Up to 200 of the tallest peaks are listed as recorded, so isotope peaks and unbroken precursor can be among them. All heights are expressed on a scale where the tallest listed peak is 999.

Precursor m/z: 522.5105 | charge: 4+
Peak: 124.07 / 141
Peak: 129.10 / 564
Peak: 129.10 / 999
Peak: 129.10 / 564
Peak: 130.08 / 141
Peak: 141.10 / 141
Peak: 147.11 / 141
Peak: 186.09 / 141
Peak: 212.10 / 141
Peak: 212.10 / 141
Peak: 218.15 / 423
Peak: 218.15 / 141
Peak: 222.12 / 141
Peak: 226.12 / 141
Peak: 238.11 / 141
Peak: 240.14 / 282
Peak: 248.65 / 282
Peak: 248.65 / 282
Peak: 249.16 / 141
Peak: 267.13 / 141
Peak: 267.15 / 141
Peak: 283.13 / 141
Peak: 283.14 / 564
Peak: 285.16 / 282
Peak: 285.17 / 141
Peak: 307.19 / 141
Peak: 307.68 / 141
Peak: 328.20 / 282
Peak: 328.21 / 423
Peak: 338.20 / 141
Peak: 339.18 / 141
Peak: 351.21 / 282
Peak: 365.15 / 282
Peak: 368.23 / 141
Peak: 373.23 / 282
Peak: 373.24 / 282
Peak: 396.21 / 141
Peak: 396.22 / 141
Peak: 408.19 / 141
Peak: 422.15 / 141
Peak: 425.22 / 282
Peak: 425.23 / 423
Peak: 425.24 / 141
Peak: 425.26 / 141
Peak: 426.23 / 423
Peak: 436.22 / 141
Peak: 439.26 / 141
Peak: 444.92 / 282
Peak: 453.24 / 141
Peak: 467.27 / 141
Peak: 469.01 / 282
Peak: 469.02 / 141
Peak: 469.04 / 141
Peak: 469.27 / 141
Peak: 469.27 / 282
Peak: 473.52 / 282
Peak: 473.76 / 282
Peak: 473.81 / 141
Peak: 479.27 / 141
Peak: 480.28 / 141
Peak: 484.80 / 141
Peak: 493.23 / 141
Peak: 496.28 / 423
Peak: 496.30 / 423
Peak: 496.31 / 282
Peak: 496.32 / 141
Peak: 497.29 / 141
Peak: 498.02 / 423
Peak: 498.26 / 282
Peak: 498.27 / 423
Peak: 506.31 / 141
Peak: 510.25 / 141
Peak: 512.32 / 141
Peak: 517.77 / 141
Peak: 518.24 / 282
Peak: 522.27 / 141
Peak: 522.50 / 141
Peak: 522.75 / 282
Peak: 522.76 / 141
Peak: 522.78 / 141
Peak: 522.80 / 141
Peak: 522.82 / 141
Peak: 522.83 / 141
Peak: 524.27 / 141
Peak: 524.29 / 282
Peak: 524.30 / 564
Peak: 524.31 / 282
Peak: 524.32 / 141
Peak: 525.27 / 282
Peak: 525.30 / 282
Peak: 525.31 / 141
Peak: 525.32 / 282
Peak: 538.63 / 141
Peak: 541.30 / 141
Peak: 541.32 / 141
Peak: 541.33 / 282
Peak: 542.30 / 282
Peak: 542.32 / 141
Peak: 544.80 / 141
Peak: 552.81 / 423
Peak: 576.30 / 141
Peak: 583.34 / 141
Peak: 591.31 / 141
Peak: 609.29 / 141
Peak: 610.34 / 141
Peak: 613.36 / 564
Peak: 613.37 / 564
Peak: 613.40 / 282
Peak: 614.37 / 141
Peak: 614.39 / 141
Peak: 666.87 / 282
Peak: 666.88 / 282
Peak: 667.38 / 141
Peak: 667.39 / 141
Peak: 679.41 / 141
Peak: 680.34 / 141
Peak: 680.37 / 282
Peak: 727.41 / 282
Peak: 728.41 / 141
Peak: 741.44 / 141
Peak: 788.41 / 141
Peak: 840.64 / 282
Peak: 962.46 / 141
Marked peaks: y1 at 147.11; y2 at 218.15; y6 at 613.36; y6(2+) at 307.19; y10(2+) at 484.80; b2 at 285.16; b4(2+) at 222.12; b5 at 542.30; y1-18 at 129.10; y1-17 at 130.08; b3-17 at 339.18; b4-18 at 425.23; b5-18 at 524.30; b5-17 at 525.27; a3 at 328.21; p-17(4+) at 518.24; p(4+) at 522.50; p(4+)+i at 522.76
Likeliest peptide: RQASVS[Phospho]S[Phospho]KDGAVKPNAIAK
Confidence in the match: 50%
Alternatives: RQAS[Phospho]VSS[Phospho]KDGAVKPNAIAK 20%; RQAS[Phospho]VS[Phospho]SKDGAVKPNAIAK 20%
Protein match: Uncharacterized protein (CHLRE_11g474900v5, A0A2K3D8A3); Position in protein: 22-40; Organism: Chlamydomonas reinhardtii; Precursor neutral mass: 2086.013 Da

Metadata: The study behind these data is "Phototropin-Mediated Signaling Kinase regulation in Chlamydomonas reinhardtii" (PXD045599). Sample from Chlamydomonas reinhardtii. enzyme=trypsin. Which instrument? TripleTOF 5600.